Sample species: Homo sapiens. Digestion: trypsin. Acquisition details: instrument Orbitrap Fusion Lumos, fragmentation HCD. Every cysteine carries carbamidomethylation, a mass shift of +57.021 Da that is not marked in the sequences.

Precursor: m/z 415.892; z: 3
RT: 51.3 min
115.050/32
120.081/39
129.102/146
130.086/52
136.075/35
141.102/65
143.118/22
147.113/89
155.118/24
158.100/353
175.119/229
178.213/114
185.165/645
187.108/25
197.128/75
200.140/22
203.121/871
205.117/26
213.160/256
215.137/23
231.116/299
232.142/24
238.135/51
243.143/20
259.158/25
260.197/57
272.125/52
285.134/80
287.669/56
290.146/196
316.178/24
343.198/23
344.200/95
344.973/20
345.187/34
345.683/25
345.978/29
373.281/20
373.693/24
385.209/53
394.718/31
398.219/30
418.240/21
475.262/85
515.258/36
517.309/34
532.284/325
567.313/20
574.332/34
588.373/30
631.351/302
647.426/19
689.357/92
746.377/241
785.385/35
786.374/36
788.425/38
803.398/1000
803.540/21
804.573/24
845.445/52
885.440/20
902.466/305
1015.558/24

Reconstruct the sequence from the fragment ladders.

From precursor m/z 415.892 and charge 3+, the neutral mass comes to 1244.654 Da.

The y series goes from the C-terminus, and its starting value is water plus a proton (19.018):
y1 175.119: +156.101 = R
y2 290.146: +115.027 = D
y(n) 532.284: +242.138 = a gap (could be E + L/I, or K + N, in either order)
y(n) 631.351: +99.067 = V
y(n) 746.377: +115.026 = D
y(n) 803.398: +57.021 = G
y(n) 902.466: +99.068 = V
y(n) 1015.558: +113.092 = L/I
Intact peptide (MH+) less the final y ion: 230.10 = a gap (could be E + T, or M + V, in either order)

b ladder, read from the N-terminal end, beginning with a proton (1.007):
b2 231.116: +230.109 = a gap (could be E + T, or M + V, in either order)
b3 344.200: +113.084 = L/I

The steps fix <230.109>LVGDV<242.138>DR, where a mass stands for residues that they leave open. Read L as L or I.

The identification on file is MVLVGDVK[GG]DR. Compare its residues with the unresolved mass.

230.109 Da is MV, whose residues add up to 230.109.
242.138 Da is K[GG], whose residues add up to 242.138.
Peptide mass: 1244.655 Da (calculated).

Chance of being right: 0.99
Identified fragments: {"175.119": "y1", "290.146": "y2", "532.284": "y3", "631.351": "y4", "316.178": "y4^2", "746.377": "y5", "373.693": "y5^2", "803.398": "y6", "902.466": "y7", "1015.558": "y8", "231.116": "b2", "344.200": "b3", "515.258": "y3-NH3", "785.385": "y6-H2O", "786.374": "y6-NH3", "885.440": "y7-NH3", "203.121": "a2", "185.165": "int. VL-CO", "213.160": "int. VL", "272.125": "int. VGD", "385.209": "int. LVGD"}